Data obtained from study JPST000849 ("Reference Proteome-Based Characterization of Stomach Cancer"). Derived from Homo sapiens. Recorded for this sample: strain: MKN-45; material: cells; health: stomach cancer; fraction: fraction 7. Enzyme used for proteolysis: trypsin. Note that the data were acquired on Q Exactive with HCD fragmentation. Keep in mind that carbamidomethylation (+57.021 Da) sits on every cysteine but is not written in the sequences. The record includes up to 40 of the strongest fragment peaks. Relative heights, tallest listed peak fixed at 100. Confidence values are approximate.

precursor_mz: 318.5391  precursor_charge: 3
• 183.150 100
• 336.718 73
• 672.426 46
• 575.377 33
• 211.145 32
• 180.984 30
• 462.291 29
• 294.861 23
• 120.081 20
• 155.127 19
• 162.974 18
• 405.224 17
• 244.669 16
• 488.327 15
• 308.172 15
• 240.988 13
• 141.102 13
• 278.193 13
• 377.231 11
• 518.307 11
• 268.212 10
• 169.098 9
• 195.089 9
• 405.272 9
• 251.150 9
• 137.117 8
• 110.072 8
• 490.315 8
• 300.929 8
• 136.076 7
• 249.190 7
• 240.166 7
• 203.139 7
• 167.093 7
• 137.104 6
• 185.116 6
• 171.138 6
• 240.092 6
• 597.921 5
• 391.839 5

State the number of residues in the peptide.
9 residues long.

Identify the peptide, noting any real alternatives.
APLPLGHIK[+8.0142]
Match confidence: secure, 99%

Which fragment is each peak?
- y6++, 336.72
- y6, 672.43
- y5, 575.38
- y4, 462.29
- y8+++, 294.86
- y1, 155.13
- internal-PLGH, 405.22
- internal-LGH, 308.17
- a2, 141.10
- internal-PLGHI, 518.31
- y2, 268.21
- b2, 169.10
- y3, 405.27
- y1-H2O, 137.12
- Imm-H, 110.07
- y3++, 203.14